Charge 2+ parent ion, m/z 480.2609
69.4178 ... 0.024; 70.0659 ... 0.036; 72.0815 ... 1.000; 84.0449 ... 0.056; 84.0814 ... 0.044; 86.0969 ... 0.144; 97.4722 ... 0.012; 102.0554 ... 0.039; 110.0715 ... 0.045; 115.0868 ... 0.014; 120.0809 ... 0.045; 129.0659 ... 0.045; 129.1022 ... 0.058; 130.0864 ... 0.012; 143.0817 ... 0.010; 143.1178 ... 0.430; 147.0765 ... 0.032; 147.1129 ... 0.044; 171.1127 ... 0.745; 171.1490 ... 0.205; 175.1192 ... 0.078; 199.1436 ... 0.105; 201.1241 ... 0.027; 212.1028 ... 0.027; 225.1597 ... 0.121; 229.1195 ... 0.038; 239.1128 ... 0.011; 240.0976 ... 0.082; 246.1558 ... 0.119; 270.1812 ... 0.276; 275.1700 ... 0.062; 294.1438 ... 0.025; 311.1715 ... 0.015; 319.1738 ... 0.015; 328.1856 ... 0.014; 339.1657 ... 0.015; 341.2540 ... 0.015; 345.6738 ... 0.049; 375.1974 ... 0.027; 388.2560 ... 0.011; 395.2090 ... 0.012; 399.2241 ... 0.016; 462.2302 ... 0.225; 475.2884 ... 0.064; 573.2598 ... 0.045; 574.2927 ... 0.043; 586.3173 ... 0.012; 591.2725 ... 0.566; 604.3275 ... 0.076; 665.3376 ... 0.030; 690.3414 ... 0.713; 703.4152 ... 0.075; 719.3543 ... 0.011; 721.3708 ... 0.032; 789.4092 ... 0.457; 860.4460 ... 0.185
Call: VAVVESEAR
Match confidence: 99%
PTMs: none; Chemical formula: C40H70N12O15; Share of listed intensity explained: 81%; Bond coverage: 8 of 8; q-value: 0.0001; Measured neutral mass: 958.507 Da
Peak labels:
69.4178 ... 0.024 [?]; 70.0659 ... 0.036 [?]; 72.0815 ... 1.000 [imm V]; 84.0449 ... 0.056 [imm E-H2O]; 84.0814 ... 0.044 [?]; 86.0969 ... 0.144 [?]; 97.4722 ... 0.012 [?]; 102.0554 ... 0.039 [imm E]; 110.0715 ... 0.045 [?]; 115.0868 ... 0.014 [?]; 120.0809 ... 0.045 [?]; 129.0659 ... 0.045 [?]; 129.1022 ... 0.058 [?]; 130.0864 ... 0.012 [?]; 143.0817 ... 0.010 [?]; 143.1178 ... 0.430 [a2]; 147.0765 ... 0.032 [?]; 147.1129 ... 0.044 [?]; 171.1127 ... 0.745 [b2]; 171.1490 ... 0.205 [internal VV-CO]; 175.1192 ... 0.078 [y1]; 199.1436 ... 0.105 [internal VV]; 201.1241 ... 0.027 [internal VE-CO]; 212.1028 ... 0.027 [?]; 225.1597 ... 0.121 [?]; 229.1195 ... 0.038 [internal VE]; 239.1128 ... 0.011 [?]; 240.0976 ... 0.082 [?]; 246.1558 ... 0.119 [y2]; 270.1812 ... 0.276 [b3]; 275.1700 ... 0.062 [?]; 294.1438 ... 0.025 [?]; 311.1715 ... 0.015 [?]; 319.1738 ... 0.015 [?]; 328.1856 ... 0.014 [internal VVE]; 339.1657 ... 0.015 [?]; 341.2540 ... 0.015 [?]; 345.6738 ... 0.049 [y6^2+]; 375.1974 ... 0.027 [y3]; 388.2560 ... 0.011 [?]; 395.2090 ... 0.012 [y7^2+]; 399.2241 ... 0.016 [internal AVVE]; 462.2302 ... 0.225 [y4]; 475.2884 ... 0.064 [?]; 573.2598 ... 0.045 [y5-H2O]; 574.2927 ... 0.043 [?]; 586.3173 ... 0.012 [?]; 591.2725 ... 0.566 [y5]; 604.3275 ... 0.076 [?]; 665.3376 ... 0.030 [?]; 690.3414 ... 0.713 [y6]; 703.4152 ... 0.075 [?]; 719.3543 ... 0.011 [?]; 721.3708 ... 0.032 [?]; 789.4092 ... 0.457 [y7]; 860.4460 ... 0.185 [y8]
Looks chimeric with: EQVESLGAK [z=2] - y1 147.11, y3 275.17, y4 388.26, y5 475.29, y6 604.33

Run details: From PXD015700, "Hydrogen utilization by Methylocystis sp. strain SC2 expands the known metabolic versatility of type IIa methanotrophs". The analysed material came from Methylocystis hydrogenophila. The sample: strain: SC2; material: cells. The protease used was trypsin. Instrument for these spectra: Q Exactive.